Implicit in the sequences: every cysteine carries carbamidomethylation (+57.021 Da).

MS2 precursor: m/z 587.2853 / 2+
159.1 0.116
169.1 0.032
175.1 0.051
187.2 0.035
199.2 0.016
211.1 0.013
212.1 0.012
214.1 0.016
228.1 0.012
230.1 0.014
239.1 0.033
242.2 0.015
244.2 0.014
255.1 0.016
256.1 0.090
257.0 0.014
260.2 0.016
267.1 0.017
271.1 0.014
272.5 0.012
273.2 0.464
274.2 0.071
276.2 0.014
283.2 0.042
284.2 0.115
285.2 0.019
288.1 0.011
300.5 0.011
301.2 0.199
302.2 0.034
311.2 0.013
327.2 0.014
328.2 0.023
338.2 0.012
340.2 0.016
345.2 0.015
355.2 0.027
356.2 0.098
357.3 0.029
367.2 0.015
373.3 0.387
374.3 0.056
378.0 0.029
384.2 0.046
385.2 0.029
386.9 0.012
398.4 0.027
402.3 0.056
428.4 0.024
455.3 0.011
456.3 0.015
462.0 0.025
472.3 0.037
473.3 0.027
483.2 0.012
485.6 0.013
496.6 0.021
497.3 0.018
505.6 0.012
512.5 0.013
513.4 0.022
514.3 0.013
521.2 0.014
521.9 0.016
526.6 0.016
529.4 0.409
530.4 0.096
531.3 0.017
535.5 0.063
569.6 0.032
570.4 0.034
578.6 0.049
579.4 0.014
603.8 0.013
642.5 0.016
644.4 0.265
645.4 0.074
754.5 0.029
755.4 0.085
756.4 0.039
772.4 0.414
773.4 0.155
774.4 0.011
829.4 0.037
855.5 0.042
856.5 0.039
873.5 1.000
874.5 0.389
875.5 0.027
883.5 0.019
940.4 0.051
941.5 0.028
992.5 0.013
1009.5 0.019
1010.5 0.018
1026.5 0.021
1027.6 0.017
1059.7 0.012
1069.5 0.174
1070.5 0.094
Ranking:
  NWTQDGVPTR: 0.99
PTMs: none
Theoretical neutral mass: 1172.5574 Da
Precursor error: -1.2 ppm
Intensity explained: 70%
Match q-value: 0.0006
Measured neutral mass: 1172.556 Da
Order not shown by the fragments: N1-W2, P8-T9
Labelled peaks:
- 175.1: y1
- 373.3: y3
- 472.3: y4
- 529.4: y5
- 644.4: y6
- 772.4: y7
- 873.5: y8
- 301.2: b2
- 402.3: b3
- 645.4: b5
- 355.2: y3-H2O
- 356.2: y3-NH3
- 754.5: y7-H2O
- 755.4: y7-NH3
- 855.5: y8-H2O
- 283.2: b2-H2O
- 284.2: b2-NH3
- 384.2: b3-H2O
- 273.2: a2
- 159.1: Imm-W
- 357.3: y3-NH3+i
- 756.4: y7-NH3+i
- 773.4: y7+i
- 874.5: y8+i

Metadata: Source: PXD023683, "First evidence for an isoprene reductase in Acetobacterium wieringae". Proteins were proteolysed with trypsin. Fragmentation: HCD; instrument: Orbitrap Fusion Lumos. Fragment masses are of low resolution, good to about 0.5 m/z.